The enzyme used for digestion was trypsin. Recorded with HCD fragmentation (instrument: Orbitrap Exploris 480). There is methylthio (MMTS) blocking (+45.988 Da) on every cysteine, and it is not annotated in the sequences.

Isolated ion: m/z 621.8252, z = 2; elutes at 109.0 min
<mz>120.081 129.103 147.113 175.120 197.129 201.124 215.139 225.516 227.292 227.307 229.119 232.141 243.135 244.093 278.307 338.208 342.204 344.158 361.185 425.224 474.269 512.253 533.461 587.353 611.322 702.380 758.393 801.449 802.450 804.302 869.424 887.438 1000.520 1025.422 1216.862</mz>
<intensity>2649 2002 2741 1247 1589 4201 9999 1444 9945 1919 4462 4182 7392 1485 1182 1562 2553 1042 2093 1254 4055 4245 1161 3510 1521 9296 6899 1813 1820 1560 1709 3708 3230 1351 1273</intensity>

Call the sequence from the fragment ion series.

Neutral mass 1241.636 Da (precursor m/z 621.8252, 2+).

y ions in order from the C-terminus, measured from water plus a proton (19.018):
y1 147.113: +128.095 = K
y3 425.224: +278.111 = possibly F + M
y4 512.253: +87.029 = S
y5 611.322: +99.069 = V
y6 758.393: +147.071 = F
y7 887.438: +129.045 = E
y8 1000.520: +113.082 = L/I
Difference between MH+ and the last y ion: 242.12 = possibly E + L/I, or K + N

Reading, N- to C-terminus: (242.12 Da)LEFVS(278.111 Da)K (unresolved stretches are given as masses). Any L could be I.

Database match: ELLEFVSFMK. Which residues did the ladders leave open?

- EL: calculated 242.127, observed 242.12
- FM: calculated 278.109, observed 278.111
Whole peptide: calculated 1241.637 Da, measured 1241.636.

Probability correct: 99%
Fragment annotation:
ion	m/z
immonium F	120.081
y1-H2O	129.103
y1	147.113
a2	215.139
b2	243.135
b3-H2O	338.208
y3	425.224
y4	512.253
y5	611.322
y6	758.393
y7-H2O	869.424
y7	887.438
y8	1000.520